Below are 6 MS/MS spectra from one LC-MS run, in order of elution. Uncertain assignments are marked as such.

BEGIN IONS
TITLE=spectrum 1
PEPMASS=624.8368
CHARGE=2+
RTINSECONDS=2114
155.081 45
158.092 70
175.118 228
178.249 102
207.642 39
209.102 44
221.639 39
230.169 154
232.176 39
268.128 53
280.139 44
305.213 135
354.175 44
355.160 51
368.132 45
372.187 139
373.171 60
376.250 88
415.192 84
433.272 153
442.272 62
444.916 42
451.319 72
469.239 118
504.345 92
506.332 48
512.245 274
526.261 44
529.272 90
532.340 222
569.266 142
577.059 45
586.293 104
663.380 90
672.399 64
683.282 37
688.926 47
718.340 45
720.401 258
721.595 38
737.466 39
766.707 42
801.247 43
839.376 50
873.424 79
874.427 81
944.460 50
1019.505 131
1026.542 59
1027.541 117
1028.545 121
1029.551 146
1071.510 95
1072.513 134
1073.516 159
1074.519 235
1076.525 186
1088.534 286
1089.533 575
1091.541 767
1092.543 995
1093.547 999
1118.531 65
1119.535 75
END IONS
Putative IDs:
#1 [+304.2071]-AGVMGPP[+15.9949]GSR 0.75
Peaks accounted for:
- 158.092: y1-NH3
- 175.118: y1
- 268.128: internal-GPP[+15.9949]
- 305.213: intact tag
- 355.160: internal-PP[+15.9949]GS
- 376.250: b1
- 415.192: y4-NH3
- 433.272: b2
- 504.345: a3
- 512.245: y5-NH3
- 529.272: y5
- 532.340: b3
- 569.266: y6-NH3
- 586.293: y6
- 663.380: b4
- 720.401: b5
- 873.424: y9
- 874.427: y9+i

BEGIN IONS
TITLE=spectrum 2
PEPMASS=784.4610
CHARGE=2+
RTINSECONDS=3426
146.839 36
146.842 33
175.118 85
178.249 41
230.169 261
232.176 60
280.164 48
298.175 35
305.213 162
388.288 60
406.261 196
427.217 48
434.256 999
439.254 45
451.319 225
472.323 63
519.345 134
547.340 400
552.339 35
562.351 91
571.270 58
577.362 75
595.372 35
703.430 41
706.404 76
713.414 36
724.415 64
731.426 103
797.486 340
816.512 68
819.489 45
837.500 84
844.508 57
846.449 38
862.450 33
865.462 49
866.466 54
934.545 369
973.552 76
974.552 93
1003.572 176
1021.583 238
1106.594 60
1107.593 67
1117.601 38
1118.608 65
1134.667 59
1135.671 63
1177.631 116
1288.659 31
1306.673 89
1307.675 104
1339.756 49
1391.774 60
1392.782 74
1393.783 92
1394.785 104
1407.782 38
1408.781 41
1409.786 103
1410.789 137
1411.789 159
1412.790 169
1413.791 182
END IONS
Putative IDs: no reliable match

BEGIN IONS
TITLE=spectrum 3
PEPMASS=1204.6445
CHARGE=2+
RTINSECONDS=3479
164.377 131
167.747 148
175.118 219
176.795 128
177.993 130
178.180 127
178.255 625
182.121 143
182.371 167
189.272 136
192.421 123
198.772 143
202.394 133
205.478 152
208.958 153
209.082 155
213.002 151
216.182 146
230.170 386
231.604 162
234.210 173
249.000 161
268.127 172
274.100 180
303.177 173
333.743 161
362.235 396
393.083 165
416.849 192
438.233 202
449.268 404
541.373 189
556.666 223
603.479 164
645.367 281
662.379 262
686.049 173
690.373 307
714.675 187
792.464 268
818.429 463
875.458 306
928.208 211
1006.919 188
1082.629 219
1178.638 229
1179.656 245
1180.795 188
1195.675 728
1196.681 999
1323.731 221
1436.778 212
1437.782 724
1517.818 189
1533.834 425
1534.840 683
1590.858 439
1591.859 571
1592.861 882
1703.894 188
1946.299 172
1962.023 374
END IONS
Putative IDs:
#1 [+304.2071]-GSP[+15.9949]GAQGPP[+15.9949]GAP[+15.9949]GPLGIAGITGAR 0.70
Peaks accounted for:
- 175.118: y1
- 268.127: internal-GPP[+15.9949]
- 303.177: y3
- 362.235: b1
- 438.233: internal-P[+15.9949]GPLG
- 449.268: b2
- 645.367: y7
- 662.379: a5
- 690.373: b5
- 818.429: b6
- 875.458: b7
- 1082.629: y12
- 1195.675: y13
- 1196.681: y13+i
- 1323.731: y15
- 1436.778: y16
- 1533.834: y17
- 1534.840: y17+i
- 1590.858: y18
- 1591.859: y18+i
- 1592.861: y18+2i

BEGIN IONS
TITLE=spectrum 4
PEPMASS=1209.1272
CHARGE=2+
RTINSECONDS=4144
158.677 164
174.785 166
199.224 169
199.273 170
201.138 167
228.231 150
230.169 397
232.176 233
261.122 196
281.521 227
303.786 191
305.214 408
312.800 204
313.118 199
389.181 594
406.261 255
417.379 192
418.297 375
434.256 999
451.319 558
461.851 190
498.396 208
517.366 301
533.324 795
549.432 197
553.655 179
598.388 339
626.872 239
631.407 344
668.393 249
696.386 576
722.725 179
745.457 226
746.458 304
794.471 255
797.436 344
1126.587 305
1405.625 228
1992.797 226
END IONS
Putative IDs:
#1 [+304.2071]-EVYTFASEP[+15.9949]NDVFFK[+304.2071] 0.65
Peaks accounted for:
- 305.214: intact tag
- 406.261: a1
- 434.256: b1
- 451.319: y1
- 533.324: b2
- 598.388: y2
- 668.393: a3
- 696.386: b3
- 745.457: y3
- 797.436: b4

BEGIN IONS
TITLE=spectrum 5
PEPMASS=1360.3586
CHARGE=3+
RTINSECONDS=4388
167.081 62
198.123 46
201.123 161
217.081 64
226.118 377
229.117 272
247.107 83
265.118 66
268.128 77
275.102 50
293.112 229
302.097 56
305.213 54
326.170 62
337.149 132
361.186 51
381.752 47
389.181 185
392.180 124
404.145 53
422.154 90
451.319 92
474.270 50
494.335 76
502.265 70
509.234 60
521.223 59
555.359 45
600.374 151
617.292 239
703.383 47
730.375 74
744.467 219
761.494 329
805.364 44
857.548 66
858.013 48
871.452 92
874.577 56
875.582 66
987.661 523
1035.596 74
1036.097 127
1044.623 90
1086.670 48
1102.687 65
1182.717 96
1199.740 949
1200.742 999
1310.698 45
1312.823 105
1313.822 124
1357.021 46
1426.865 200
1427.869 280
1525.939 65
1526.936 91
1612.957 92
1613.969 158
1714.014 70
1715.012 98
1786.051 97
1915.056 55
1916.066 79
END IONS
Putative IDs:
#1 VEYELSEEGDEPQYLDLPSTATSVNIPDLLPGRK[+304.2071] 0.90
Calculated mass: 4078.0595 Da; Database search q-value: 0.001; Order not fixed by the main ion series: V1-E2, L5-L17, P18-A21, P31-R33
Peaks accounted for:
- 198.123: internal-PQ-CO
- 201.123: a2
- 217.081: internal-SE
- 226.118: internal-PQ
- 229.117: b2
- 265.118: internal-EY-CO
- 275.102: internal-EY-H2O
- 293.112: internal-EY
- 302.097: internal-EGD
- 305.213: intact tag
- 326.170: internal-DLP
- 389.181: internal-PQY
- 392.180: b3
- 404.145: internal-EYE-H2O
- 422.154: internal-EYE
- 451.319: y1
- 494.335: y6^2
- 502.265: internal-PQYL
- 521.223: b4
- 600.374: y8^2
- 617.292: internal-PQYLD
- 730.375: internal-PQYLDL
- 744.467: y4-NH3
- 761.494: y4
- 857.548: y5-NH3
- 874.577: y5
- 987.661: y6
- 1035.596: y17^2
- 1036.097: y17^2+i
- 1102.687: y7
- 1182.717: y8-NH3
- 1199.740: y8
- 1200.742: y8+i
- 1312.823: y9
- 1313.822: y9+i
- 1426.865: y10
- 1427.869: y10+i
- 1525.939: y11
- 1526.936: y11+i
- 1612.957: y12
- 1613.969: y12+i
- 1714.014: y13
- 1715.012: y13+i

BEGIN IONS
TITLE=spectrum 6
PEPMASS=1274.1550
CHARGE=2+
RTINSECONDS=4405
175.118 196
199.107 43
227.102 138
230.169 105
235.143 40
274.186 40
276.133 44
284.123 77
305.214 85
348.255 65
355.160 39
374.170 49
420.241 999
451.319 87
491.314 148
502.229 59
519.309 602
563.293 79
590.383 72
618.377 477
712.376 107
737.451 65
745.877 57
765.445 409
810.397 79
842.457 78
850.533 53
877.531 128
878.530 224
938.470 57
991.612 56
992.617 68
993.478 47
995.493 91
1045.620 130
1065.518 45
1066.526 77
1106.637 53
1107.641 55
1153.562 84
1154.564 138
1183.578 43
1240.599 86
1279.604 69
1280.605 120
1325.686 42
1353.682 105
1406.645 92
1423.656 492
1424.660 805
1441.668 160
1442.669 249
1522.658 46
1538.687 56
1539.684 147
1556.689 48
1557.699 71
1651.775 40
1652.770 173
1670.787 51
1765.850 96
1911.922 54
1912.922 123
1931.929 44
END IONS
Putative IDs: no peptide assigned

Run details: The biological source of the sample is Homo sapiens. Experimental condition: strain: IMR-90; material: lung fibroblast culture supernatant (secretome); method: TMT multiplexed, Orbitrap Fusion Lumos; extract: tryptic peptides. Digestion: trypsin.